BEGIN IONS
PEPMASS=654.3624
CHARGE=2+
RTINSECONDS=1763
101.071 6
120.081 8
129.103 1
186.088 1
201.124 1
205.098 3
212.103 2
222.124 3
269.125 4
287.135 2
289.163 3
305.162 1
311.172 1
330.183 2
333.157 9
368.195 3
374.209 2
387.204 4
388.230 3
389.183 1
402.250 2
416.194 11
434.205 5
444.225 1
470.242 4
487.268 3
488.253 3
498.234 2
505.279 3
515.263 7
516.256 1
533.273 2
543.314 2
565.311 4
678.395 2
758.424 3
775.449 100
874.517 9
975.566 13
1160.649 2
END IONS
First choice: FGQTVPLYIGGR (confidence 99%)
Calculated mass: 1306.7034 Da; Explained intensity: 87%; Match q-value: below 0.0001; Species: Nitratidesulfovibrio vulgaris; Neutral mass: 1306.710 Da; Order not fixed by the main ion series: G10-R12
Assigned peaks:
immonium Q 101.071
immonium F 120.081
GQ internal 186.088
TV internal 201.124
b_2 205.098
GQT-H2O internal 269.125
GQT internal 287.135
y_3 289.163
a_3 305.162
b_3 333.157
PLY internal 374.209
y_7²⁺ 388.230
y_4 402.250
b_4-H2O 416.194
b_4 434.205
a_5 505.279
b_5-H2O 515.263
b_5 533.273
y_10-H2O²⁺ 543.314
y_5 565.311
y_6 678.395
y_7-NH3 758.424
y_7 775.449
y_8 874.517
y_9 975.566
y_11 1160.649

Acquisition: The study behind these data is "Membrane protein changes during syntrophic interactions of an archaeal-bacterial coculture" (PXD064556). The study's record names Nitratidesulfovibrio vulgaris str. Hildenborough and Methanococcus maripaludis S2. Sample conditions: material: whole cells; medium: CCMA medium, anaerobic, 37 °C; time: stationary phase. The digestion used trypsin. The mass spectrometer used was Orbitrap Exploris 480, with HCD as the fragmentation method.